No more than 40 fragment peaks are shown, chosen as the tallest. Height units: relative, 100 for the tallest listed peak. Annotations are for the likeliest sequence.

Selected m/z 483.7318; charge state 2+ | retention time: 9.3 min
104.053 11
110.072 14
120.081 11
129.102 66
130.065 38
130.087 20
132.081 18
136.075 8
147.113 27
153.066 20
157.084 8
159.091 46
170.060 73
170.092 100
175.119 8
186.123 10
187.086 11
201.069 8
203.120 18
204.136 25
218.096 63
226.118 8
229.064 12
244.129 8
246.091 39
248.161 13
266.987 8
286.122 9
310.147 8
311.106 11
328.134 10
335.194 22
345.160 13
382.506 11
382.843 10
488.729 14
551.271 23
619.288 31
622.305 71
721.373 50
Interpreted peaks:
147.11 → y1
248.16 → y2
335.19 → y3
551.27 → y5
622.31 → y6
721.37 → y7
246.09 → b2
345.16 → b3
129.10 → y1-H2O
130.09 → y1-NH3
229.06 → b2-NH3
328.13 → b3-NH3
218.10 → a2
104.05 → Imm-M
Leading candidate: NMVASESTK, 99%
PTMs: none
Precursor error: +0.3 ppm
Explained intensity: 45%
Bond coverage: 6 of 8
Protein: Bleomycin hydrolase (LOC106580795, A0A1S3NQM5)
Organism: Salmo salar
Neutral mass: 965.449 Da
Order taken from the database: N1-M2, S5-E6

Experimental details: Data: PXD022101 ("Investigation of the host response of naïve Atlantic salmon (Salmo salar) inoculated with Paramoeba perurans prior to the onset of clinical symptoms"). The specimen is from Salmo salar. Sample conditions: material: blood serum. Proteolytic enzyme: trypsin. Note that the data were acquired on Q Exactive with HCD fragmentation.